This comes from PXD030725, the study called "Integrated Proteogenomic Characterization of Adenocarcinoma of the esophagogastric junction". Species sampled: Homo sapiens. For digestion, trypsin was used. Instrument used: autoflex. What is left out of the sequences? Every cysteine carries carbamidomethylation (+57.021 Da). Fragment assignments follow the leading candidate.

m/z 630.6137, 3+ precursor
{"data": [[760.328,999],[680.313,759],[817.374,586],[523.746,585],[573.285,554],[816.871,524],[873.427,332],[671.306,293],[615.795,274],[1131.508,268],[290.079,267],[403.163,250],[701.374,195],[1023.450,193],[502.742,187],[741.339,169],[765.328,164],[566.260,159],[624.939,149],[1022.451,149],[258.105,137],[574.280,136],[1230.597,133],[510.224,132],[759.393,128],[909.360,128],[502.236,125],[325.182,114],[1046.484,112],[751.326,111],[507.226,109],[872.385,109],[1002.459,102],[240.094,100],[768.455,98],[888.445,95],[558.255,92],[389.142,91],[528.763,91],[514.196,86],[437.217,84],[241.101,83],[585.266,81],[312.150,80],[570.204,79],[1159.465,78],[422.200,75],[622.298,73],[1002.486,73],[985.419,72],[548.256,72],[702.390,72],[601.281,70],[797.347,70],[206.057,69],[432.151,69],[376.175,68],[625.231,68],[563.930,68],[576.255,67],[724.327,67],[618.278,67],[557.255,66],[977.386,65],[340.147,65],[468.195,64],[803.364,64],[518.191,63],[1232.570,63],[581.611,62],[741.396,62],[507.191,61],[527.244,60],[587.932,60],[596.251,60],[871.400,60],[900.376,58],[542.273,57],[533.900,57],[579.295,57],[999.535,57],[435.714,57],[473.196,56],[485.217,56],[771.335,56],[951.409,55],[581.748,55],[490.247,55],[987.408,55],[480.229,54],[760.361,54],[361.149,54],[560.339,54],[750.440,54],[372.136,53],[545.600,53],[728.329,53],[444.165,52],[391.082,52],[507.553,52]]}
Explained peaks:
573.285: y5
701.374: y6
873.427: y8
437.217: y8^2+
1002.486: y9
1131.508: y10
566.260: y10^2+
1230.597: y11
615.795: y11^2+
680.313: y12^2+
760.328: y13^2+
816.871: y14^2+
258.105: b2
765.328: b13^2+
557.255: y10-H2O^2+
671.306: y12-H2O^2+
751.326: y13-H2O^2+
240.094: b2-H2O
514.196: b4-NH3
624.939: p-NH3^3+
290.079: int(CE)
403.163: int(ICE)
518.191: int(CEVE)
817.374: y14^2+ 13C
Match: EQICEVEEGDKPDVDK
ID confidence: very strong, 99%
Runners-up: n/a
Mods: only the fixed ones; Chemical formula: C77H124N20O33S; Calculated mass: 1888.8360 Da; Bonds covered: 10 of 15; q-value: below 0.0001; Protein match: Retinaldehyde dehydrogenase 3 (ALDH1A3, P47895); Taxon: Homo sapiens; Precursor neutral mass: 1888.819 Da